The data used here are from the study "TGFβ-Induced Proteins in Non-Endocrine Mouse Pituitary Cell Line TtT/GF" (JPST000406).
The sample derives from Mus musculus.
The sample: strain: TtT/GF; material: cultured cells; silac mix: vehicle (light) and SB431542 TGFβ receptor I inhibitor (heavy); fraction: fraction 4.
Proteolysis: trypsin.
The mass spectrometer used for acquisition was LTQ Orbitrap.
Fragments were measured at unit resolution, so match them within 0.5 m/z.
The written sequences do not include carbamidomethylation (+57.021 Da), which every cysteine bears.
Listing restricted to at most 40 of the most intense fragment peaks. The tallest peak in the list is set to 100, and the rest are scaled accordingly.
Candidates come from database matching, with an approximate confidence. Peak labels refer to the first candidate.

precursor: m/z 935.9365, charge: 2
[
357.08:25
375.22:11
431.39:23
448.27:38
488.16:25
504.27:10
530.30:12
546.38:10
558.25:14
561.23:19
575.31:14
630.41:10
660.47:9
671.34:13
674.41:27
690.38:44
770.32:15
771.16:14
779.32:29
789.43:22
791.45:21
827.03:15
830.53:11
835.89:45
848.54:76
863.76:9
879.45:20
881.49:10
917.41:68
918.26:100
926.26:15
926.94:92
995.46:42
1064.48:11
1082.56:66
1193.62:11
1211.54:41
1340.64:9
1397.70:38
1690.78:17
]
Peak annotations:
  431.39 y3
  546.38 y4
  690.38 y6
  791.45 y7
  848.54 y8
  995.46 y9
  1082.56 y10
  1211.54 y11
  1340.64 y12
  1397.70 y13
  779.32 y14++
  835.89 y15++
  879.45 y16++
  660.47 b6
  789.43 b7
  1690.78 b16
  830.53 y8-H2O
  1064.48 y10-H2O
  1193.62 y11-H2O
  770.32 y14-H2O++
  827.03 y15-H2O++
  926.94 parent-H2O++
Interpretation: LSLCGEESFGTGSDHIR[Label:13C(6)] (0.99)
Elemental formula: C71[13C]6H121N23O29S
Monoisotopic mass: 1869.8623 Da
Error: -2.0 ppm